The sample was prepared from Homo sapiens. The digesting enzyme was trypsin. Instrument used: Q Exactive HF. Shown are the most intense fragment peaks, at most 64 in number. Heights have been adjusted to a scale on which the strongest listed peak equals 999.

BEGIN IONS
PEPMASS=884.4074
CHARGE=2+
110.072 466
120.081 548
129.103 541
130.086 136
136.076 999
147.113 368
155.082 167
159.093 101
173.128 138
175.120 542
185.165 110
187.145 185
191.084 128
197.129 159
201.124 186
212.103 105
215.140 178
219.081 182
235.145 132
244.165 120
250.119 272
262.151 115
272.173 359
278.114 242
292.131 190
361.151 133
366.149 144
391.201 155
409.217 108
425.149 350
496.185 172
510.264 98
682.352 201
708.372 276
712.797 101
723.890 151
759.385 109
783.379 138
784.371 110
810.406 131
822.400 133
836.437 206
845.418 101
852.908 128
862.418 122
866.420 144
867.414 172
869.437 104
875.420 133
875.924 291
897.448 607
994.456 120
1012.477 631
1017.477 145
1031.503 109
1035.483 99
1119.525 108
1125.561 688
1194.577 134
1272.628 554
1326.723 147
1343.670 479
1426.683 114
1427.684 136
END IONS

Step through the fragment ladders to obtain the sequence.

A neutral mass of 1766.800 Da follows from the precursor at m/z 884.4074 with charge 2+.

Beginning at water plus a proton (19.018), read the y ions from the C-terminus:
y1 175.120: +156.102 = R
y2 262.151: +87.031 = S
y3 409.217: +147.066 = F
y4 510.264: +101.047 = T
y6 682.352: +172.088 = a gap consistent with A + T
y7 810.406: +128.054 = Q
y8 897.448: +87.042 = S
y9 1012.477: +115.029 = D
y10 1125.561: +113.084 = L/I
y11 1272.628: +147.067 = F
y12 1343.670: +71.042 = A
Mass difference, last y ion to MH+: 424.14 = residues not identified by this step

b ions: N-terminus first, starting mass one proton (1.007):
b2 278.114: +277.107 = a gap consistent with N + Y
b3 425.149: +147.035 = M(+15.99)
b4 496.185: +71.036 = A

Putting the steps together: [277.107]M[Oxidation]AFLDSQ[172.088]TFSR. This is not a full sequence. Leu and Ile weigh the same, so both are written L.

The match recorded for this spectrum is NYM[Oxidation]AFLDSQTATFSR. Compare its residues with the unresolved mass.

NY weighs 277.106, for the gap of 277.107.
TA weighs 172.085, for the gap of 172.088.
Whole peptide: calculated 1766.793 Da, measured 1766.800.

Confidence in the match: very strong
Peak annotations:
y1	175.120
y2	262.151
y3	409.217
y4	510.264
y6	682.352
y7	810.406
y8	897.448
y9	1012.477
y10	1125.561
y11	1272.628
y12	1343.670
b2	278.114
b3	425.149
b4	496.185
y3-H2O	391.201
y9-H2O	994.456
b3-CH4SO	361.151
a2	250.119
int M[Oxidation]A-CO	191.084
int M[Oxidation]A	219.081
int M[Oxidation]AF	366.149
F immonium	120.081
Y immonium	136.076